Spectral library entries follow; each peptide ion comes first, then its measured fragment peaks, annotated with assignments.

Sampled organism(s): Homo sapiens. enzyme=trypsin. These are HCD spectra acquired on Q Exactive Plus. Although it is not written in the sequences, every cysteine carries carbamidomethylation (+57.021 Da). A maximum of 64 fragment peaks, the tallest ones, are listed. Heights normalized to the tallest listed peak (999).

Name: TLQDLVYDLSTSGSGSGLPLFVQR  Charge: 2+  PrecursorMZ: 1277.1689
[
101.157 / 92
138.056 / 113
175.119 / 141 "y1+"
215.139 / 122 "b2+"
228.049 / 111
244.092 / 235 "QD internal"
271.172 / 115
295.798 / 102
303.177 / 230 "y2+"
351.530 / 124
357.176 / 219 "LQD internal"
379.163 / 136
396.000 / 95
402.244 / 284 "y3+"
423.188 / 135
440.221 / 137 "b4-H2O+"
458.227 / 212 "b4+"
549.315 / 261 "y4+"
571.305 / 273 "b5+"
637.488 / 108
652.363 / 138 "b6-H2O+"
670.364 / 144 "b6+"
684.177 / 124
742.419 / 171 "y6-NH3+"
759.449 / 999 "y6+"
872.541 / 137 "y7+"
1074.614 / 183
1217.658 / 267 "y12+"
1218.642 / 145
1298.934 / 130
1304.693 / 220 "y13+"
1406.733 / 163
1492.750 / 304 "y15+"
1493.761 / 327 "y15+ M+1"
1509.084 / 134
1606.839 / 155
1883.896 / 234
1885.962 / 167
2291.531 / 137
]
Estimated probability: 99%

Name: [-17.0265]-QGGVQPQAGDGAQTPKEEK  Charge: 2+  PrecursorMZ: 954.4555
[
101.071 / 176 "imm(Q)"
106.167 / 38
115.087 / 48
129.102 / 225 "y1-H2O+"
138.055 / 48
147.113 / 84 "y1+"
157.097 / 34 "GV internal"
160.024 / 32
161.747 / 35
175.119 / 70
180.742 / 32
181.077 / 31
198.122 / 36 "QP-CO internal"
204.086 / 37
226.118 / 230 "QP internal"
226.154 / 41 "PK internal"
228.134 / 30 "VQ internal"
238.506 / 34
258.145 / 76 "y2-H2O+"
276.155 / 79 "y2+"
297.155 / 999 "a4+"
325.150 / 468 "b4+"
337.150 / 74
342.176 / 171 "GGVQ internal"
354.177 / 63 "QPQ internal"
387.185 / 73 "y3-H2O+"
405.195 / 65 "y3+"
453.210 / 235 "b5+"
469.206 / 176 "PQAGD internal"
488.191 / 38
630.344 / 583 "y5+"
710.832 / 75
713.385 / 59 "y6-H2O+"
719.349 / 67 "y14-H2O++"
728.355 / 393 "y14++"
728.866 / 199
731.388 / 171 "y6+"
740.002 / 35
749.359 / 69 "b8+"
783.377 / 110 "y15-H2O++"
808.351 / 43
826.372 / 84
840.306 / 35
840.466 / 217
859.397 / 44
890.409 / 62
906.450 / 38
907.433 / 42
937.404 / 61
945.941 / 42 "p-NH3++"
987.514 / 236 "y9+"
988.502 / 111
990.446 / 62
1159.554 / 233 "y11+"
1180.555 / 49
1206.284 / 42
1230.596 / 231 "y12+"
1284.855 / 48
1420.673 / 57
1437.673 / 46
1438.658 / 56
1455.706 / 506 "y14+"
1457.667 / 45
1822.249 / 41
]
Estimated probability: 99%